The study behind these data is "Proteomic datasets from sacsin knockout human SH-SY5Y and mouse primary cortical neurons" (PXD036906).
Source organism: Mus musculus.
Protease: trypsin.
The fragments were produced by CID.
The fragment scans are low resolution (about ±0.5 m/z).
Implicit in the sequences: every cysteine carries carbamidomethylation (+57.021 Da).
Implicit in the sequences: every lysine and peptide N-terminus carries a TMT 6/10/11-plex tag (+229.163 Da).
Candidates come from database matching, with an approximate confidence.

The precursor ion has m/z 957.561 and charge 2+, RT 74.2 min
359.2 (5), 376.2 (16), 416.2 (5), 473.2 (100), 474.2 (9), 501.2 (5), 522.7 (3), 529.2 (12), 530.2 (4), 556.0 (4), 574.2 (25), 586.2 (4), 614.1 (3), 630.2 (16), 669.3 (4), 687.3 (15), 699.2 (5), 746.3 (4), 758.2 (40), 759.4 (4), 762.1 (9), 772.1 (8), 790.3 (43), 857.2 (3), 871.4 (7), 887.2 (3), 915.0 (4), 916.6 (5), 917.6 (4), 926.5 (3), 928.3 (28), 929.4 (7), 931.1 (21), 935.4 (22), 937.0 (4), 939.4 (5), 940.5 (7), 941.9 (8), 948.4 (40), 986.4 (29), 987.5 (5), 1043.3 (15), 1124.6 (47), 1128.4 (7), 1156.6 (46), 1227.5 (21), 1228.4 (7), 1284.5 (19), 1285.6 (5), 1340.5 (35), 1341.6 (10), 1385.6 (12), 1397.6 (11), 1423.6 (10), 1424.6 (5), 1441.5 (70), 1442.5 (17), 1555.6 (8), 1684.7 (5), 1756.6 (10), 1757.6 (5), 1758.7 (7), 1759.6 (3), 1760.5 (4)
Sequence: EGLTCPVGIALTPK [99%]
PTMs: only the fixed ones; Calculated mass: 1913.1062 Da; Bond coverage: 13 of 13; Source protein: E3 ubiquitin-protein ligase TRIM32 (Trim32, Q8CH72); Position in protein: 616-629; Organism: Mus musculus; Stretches of unproven order: none
Peaks accounted for: 376.2 = y1 | 416.2 = b2 | 473.2 = y2 | 474.2 = y2 M+1 | 501.2 = a3 | 529.2 = b3 | 530.2 = b3 M+1 | 574.2 = y3 | 630.2 = b4 | 669.3 = y4-H2O | 687.3 = y4 | 758.2 = y5 | 759.4 = y5 M+1 | 762.1 = a5 | 772.1 = b5-H2O | 790.3 = b5 | 871.4 = y6 | 887.2 = b6 | 928.3 = y7 | 929.4 = y7 M+1 | 948.4 = p-H2O++ | 986.4 = b7 | 987.5 = b7 M+1 | 1043.3 = b8 | 1124.6 = y9 | 1128.4 = a9 | 1156.6 = b9 | 1227.5 = b10 | 1228.4 = b10 M+1 | 1284.5 = y10 | 1285.6 = y10 M+1 | 1340.5 = b11 | 1341.6 = b11 M+1 | 1385.6 = y11 | 1423.6 = b12-H2O | 1424.6 = b12-H2O M+1 | 1441.5 = b12 | 1442.5 = b12 M+1 | 1555.6 = y13